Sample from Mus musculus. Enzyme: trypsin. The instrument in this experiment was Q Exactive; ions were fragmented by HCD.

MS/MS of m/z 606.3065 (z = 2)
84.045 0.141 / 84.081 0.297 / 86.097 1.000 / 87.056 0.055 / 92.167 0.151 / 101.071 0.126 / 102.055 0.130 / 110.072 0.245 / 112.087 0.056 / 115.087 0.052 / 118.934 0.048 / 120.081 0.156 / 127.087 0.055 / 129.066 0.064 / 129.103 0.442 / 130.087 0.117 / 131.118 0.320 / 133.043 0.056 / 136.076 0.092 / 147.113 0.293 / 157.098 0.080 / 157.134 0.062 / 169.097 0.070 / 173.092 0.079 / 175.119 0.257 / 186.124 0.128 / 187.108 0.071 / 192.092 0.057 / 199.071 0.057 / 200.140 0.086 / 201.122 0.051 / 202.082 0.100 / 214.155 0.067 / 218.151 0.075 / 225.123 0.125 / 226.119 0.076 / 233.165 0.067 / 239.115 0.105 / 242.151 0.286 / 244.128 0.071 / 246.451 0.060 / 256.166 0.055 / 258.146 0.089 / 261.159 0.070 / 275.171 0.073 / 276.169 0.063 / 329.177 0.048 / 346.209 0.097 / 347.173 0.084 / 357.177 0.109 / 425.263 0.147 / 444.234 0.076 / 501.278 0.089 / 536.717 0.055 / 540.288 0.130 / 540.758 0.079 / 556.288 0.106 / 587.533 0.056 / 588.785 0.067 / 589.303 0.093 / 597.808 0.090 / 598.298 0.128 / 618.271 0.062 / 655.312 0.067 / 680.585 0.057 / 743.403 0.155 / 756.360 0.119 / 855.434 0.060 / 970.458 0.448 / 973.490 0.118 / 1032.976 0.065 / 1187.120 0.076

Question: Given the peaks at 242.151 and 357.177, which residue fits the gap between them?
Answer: Difference 115.026, in line with aspartate (D) (residue mass 115.027).

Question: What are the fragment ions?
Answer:
* 175.119 = y(1)
* 425.263 = y(3)
* 540.288 = y(4)
* 655.312 = y(5)
* 756.360 = y(6)
* 855.434 = y(7)
* 970.458 = y(8)
* 242.151 = b(2)
* 357.177 = b(3)
* 540.758 = y(9)-H2O++
* 225.123 = b(2)-NH3
* 214.155 = a(2)
* 329.177 = a(3)
* 84.045 = immonium Q-NH3
* 86.097 = immonium L/I
* 101.071 = immonium Q
* 110.072 = immonium H
* 112.087 = immonium R-NH3

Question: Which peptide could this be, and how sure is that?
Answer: LQDVTDDHIR [near certain]

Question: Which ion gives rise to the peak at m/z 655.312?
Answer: m/z 655.312 is due to y(5), that is, the last 5 residues (DDHIR), charge 1+.

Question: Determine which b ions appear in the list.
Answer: b2 and b3.

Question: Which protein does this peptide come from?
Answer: Flavin reductase (NADPH) (Blvrb, Q923D2), residues 125 to 134.